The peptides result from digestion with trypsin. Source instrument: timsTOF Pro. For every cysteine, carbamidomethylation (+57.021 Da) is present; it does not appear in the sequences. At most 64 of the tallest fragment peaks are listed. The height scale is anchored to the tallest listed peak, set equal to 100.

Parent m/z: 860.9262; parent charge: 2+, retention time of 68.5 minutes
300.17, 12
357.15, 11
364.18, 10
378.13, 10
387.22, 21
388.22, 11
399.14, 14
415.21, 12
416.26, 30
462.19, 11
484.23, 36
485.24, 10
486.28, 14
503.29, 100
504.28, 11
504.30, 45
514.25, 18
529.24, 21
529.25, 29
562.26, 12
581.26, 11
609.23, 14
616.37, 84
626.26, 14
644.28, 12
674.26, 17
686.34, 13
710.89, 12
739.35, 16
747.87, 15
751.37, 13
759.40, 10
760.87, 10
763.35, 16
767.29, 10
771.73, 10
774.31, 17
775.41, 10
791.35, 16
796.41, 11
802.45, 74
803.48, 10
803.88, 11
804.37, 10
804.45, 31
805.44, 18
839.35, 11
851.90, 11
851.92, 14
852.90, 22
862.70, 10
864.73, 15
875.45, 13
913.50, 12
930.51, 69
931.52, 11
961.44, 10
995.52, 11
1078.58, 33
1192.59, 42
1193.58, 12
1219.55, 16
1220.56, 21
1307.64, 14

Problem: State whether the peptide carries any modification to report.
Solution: No modification to report.

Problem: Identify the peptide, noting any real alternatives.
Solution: VSDLNDFQWISQLR
Match probability: 99%

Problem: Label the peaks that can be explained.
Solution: 387.22 -> a4, 415.21 -> b4, 416.26 -> y3, 503.29 -> y4, 529.25 -> b5, 616.37 -> y5, 626.26 -> b6-H2O, 644.28 -> b6, 763.35 -> a7, 774.31 -> b7-NH3, 791.35 -> b7, 802.45 -> y6, 851.92 -> parent-H2O^2+, 930.51 -> y7, 1192.59 -> y9

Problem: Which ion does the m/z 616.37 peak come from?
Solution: For m/z 616.37, the assignment is y5: the last 5 residues (ISQLR), charge 1+.